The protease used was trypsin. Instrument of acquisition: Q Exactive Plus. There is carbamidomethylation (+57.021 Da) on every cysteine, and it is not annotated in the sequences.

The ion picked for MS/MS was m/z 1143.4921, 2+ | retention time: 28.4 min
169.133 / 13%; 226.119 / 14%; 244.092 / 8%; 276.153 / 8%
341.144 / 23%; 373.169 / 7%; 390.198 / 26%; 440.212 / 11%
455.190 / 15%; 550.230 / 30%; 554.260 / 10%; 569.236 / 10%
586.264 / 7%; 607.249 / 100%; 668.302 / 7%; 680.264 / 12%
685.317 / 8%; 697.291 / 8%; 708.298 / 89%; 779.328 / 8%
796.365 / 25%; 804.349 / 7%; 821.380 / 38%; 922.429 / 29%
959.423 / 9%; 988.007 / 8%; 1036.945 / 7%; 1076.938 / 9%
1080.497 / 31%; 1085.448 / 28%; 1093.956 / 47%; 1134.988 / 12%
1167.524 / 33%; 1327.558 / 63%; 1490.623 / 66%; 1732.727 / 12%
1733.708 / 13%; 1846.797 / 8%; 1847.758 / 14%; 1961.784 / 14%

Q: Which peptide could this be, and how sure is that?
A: VPQDNNQYCSGTTLTGCNEK, 99%

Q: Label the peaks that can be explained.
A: y2 = 276.153, y3 = 390.198, y4 = 550.230, y5 = 607.249, y6 = 708.298, y7 = 821.380, y8 = 922.429, y10 = 1080.497, y11 = 1167.524, y12 = 1327.558, y13 = 1490.623, y15 = 1732.727, y17 = 1961.784, y19^2 = 1093.956, b4 = 440.212, b5 = 554.260, b6 = 668.302, b7 = 796.365, b8 = 959.423, y3-NH3 = 373.169, y7-NH3 = 804.349, y19-NH3^2 = 1085.448, b7-NH3 = 779.328, a2 = 169.133, prec-NH3^2 = 1134.988, PQ internal = 226.119, QD internal = 244.092, PQD internal = 341.144, PQDN internal = 455.190, PQDNNQ internal = 697.291

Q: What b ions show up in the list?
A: b4, b5, b6, b7 and b8.

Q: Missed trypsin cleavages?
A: The peptide contains none.

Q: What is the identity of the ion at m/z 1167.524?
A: Peak m/z 1167.524 -> y11: the last 11 residues (SGTTLTGCNEK), charge 1+.

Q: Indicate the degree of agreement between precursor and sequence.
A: m/z (calc) = 1143.4917; error = +0.3 ppm.